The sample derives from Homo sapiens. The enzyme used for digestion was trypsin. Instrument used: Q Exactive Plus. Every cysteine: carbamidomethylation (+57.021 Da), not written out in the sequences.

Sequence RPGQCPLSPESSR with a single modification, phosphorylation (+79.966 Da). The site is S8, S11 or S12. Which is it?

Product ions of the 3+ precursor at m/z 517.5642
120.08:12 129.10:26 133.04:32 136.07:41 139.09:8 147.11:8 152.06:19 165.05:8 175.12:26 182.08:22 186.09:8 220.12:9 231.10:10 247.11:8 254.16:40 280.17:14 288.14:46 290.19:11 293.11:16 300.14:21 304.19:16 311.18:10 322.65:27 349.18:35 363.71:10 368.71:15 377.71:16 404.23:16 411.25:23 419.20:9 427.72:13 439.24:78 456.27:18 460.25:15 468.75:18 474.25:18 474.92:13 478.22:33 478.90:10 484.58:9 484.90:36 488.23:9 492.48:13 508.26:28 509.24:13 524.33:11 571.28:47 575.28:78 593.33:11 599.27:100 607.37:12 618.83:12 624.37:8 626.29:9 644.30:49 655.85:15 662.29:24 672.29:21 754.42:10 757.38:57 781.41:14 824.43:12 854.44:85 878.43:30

The signal assigned to y5++ at 288.14, y3+ at 349.18 and y5+ at 575.28 is compatible with S8 and not with S11. Take y5++ at 288.14, y3+ at 349.18 and y5+ at 575.28: this evidence fits S8 and not S12. The site of modification is S8; the peptide is RPGQCPLS[Phospho]PESSR.

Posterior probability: 0.99
Annotation:
- y1+ +R, 175.12
- y3+ +SS, 349.18
- y4+ +E, 478.22
- y5+ +P, 575.28
- y5++, 288.14
- b2+ +RP, 254.16
- b3+ +G, 311.18
- b4+ +Q, 439.24
- b4++, 220.12
- b5+ +C, 599.27
- b5++, 300.14
- y6-H3PO4+, 644.30
- y6-H3PO4++, 322.65
- y7-H3PO4+, 757.38
- y8-H3PO4+, 854.44
- y8-H3PO4++, 427.72
- b8-H3PO4+, 878.43
- a4+, 411.25
- a5+, 571.28
- precursor-H3PO4+++, 484.90
- internal GQ, 186.09
- immonium C(cam), 133.04